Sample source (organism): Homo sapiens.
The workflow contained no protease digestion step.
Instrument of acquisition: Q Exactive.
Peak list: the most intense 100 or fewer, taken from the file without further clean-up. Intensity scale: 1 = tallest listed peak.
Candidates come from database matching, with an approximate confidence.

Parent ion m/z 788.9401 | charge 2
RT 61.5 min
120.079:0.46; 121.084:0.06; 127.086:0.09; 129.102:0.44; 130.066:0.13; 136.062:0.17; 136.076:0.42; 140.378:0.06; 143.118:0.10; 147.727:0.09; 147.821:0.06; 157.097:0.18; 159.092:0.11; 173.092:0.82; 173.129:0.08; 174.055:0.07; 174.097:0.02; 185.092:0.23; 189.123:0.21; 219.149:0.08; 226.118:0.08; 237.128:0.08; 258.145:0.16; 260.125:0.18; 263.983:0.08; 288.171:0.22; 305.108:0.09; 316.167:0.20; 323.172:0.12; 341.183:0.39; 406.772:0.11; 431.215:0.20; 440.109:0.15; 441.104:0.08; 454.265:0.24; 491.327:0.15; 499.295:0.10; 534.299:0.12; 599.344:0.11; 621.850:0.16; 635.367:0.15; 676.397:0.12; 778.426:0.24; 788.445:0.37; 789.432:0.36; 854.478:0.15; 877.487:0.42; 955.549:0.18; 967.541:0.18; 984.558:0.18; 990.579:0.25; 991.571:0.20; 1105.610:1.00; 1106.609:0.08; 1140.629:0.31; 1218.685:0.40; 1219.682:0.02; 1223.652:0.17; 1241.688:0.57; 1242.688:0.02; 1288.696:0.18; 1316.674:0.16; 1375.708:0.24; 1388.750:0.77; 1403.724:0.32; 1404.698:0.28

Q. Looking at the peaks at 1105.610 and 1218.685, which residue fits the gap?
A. Difference 113.075, in line with leucine or isoleucine (L/I) (residue mass 113.084).

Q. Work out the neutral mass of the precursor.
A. 1575.866 Da, obtained as 2 × (m/z − 1.00728).

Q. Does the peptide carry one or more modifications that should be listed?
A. None.

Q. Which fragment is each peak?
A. 189.123 is y2, 778.426 is y7, 877.487 is y8, 990.579 is y9, 1105.610 is y10, 1218.685 is y11, 157.097 is b2, 258.145 is b3, 955.549 is b9, 1140.629 is b11, 1241.688 is b12, 1388.750 is b13, 341.183 is b4-H2O, 454.265 is b5-H2O, 129.102 is a2, 431.215 is internal TTLD, 120.079 is F immonium, 121.084 is F immonium iso1, 1106.609 is y10 iso1, 1219.682 is y11 iso1, 1242.688 is b12 iso1

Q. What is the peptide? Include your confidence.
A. GVTTLDIVRANTFVA [99%]